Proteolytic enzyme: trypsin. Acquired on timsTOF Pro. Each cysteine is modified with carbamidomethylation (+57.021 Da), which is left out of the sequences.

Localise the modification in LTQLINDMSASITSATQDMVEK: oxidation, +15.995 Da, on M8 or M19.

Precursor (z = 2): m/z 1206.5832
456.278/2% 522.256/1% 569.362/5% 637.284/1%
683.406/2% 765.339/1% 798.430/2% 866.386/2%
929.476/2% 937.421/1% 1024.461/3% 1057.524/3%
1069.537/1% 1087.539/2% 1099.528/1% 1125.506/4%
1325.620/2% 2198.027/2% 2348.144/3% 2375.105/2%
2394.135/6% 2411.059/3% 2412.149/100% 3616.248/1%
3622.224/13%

It is M19, and not M8, that fits b8+ at 929.476, y9+ at 1024.461 and y10+ at 1125.506. The location is M19: LTQLINDMSASITSATQDM(ox)VEK.

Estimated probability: 0.99
Peak annotations: 522.256 = y4+; 637.284 = y5+ +D; 765.339 = y6+ +Q; 866.386 = y7+ +T; 937.421 = y8+ +A; 1024.461 = y9+ +S; 1125.506 = y10+ +T; 1325.620 = y12+ +SI; 2198.027 = y20+; 1099.528 = y20++; 456.278 = b4+; 569.362 = b5+ +I; 683.406 = b6+ +N; 798.430 = b7+ +D; 929.476 = b8+ +M; 1087.539 = b10+ +SA; 1069.537 = b10-H2O+; 2412.149 = precursor+